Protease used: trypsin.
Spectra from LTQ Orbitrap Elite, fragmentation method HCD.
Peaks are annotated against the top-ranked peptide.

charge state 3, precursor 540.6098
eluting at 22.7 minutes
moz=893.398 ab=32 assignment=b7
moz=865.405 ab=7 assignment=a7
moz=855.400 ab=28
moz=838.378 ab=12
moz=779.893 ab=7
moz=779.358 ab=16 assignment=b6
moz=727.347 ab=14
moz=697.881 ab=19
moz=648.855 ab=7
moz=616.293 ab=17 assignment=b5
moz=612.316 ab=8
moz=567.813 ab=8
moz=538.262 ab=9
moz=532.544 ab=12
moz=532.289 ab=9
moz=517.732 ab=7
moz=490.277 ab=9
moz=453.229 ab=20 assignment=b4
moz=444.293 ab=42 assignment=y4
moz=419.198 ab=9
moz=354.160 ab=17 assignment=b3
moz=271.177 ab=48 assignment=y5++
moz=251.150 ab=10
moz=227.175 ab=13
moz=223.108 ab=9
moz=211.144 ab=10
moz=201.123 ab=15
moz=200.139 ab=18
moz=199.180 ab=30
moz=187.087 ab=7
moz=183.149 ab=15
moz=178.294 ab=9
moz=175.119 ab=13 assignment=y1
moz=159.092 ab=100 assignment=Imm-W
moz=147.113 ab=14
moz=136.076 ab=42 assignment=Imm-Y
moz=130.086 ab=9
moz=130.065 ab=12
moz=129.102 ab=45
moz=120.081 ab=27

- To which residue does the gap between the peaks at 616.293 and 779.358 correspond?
  Subtraction gives 163.065, which matches the residue mass of tyrosine (Y) (163.063).

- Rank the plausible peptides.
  {"LCHVYYNWPGVIR": "near certain"}

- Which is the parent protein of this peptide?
  Piwi-like protein 1 (Piwil1, Q9JMB7), residues 816 to 828.

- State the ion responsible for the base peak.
  The signal at m/z 159.092 is annotated Imm-W: the immonium ion of tryptophan.

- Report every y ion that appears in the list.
  y1, y4 and y5.

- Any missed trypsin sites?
  No, none.